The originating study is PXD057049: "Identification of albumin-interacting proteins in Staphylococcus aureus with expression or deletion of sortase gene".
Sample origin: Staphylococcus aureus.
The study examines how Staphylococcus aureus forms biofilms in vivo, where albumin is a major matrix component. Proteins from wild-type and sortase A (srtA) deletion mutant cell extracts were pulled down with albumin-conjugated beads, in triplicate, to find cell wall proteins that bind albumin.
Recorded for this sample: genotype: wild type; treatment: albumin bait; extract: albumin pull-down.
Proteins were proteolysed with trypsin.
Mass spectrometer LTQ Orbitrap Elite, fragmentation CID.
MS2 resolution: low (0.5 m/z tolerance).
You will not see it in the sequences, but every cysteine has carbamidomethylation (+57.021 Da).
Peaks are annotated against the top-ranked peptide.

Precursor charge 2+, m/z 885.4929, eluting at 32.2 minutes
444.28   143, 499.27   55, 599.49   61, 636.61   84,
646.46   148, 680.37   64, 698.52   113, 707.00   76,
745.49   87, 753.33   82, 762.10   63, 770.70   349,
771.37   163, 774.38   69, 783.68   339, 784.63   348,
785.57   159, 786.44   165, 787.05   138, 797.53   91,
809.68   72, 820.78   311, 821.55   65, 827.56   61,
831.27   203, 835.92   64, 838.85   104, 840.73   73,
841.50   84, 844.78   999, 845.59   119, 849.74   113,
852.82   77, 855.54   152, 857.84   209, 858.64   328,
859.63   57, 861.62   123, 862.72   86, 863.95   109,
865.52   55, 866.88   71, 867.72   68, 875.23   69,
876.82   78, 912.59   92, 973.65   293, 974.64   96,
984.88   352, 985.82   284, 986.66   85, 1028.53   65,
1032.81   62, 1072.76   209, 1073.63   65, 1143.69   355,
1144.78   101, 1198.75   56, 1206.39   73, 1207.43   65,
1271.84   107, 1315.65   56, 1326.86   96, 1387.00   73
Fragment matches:
- y(4), 444.28
- y(6) +SD, 646.46
- y(7) +V, 745.49
- y(8) +L, 858.64
- y(9) +D, 973.65
- y(10) +V, 1072.76
- y(11) +A, 1143.69
- y(12) +K, 1271.84
- y(12)++, 636.61
- y(13) +D, 1387.00
- y(15)++ +GQ, 786.44
- b(5), 499.27
- b(7) +KA, 698.52
- b(8) +V, 797.53
- b(9) +D, 912.59
- b(13), 1326.86
- y(8)-H2O, 840.73
- y(8)-NH3, 841.50
- b(7)-H2O, 680.37
- a(6), 599.49
- precursor-H2O++, 876.82
- y(8) isotope, 859.63
- y(9) isotope, 974.64
- y(10) isotope, 1073.63
- y(11) isotope, 1144.78
Interpretation: VVGQDKAVDLVSDAVVR
ID confidence: very high, 99%
Formula: C76H132N22O26; Calculated monoisotopic mass: 1768.9683 Da; Precursor error: +1.7 ppm; Share of listed intensity explained: 34%; Bonds covered: 10 of 16; From protein: Chaperone protein ClpB (clpB, Q99VB5); Observed mass: 1768.971 Da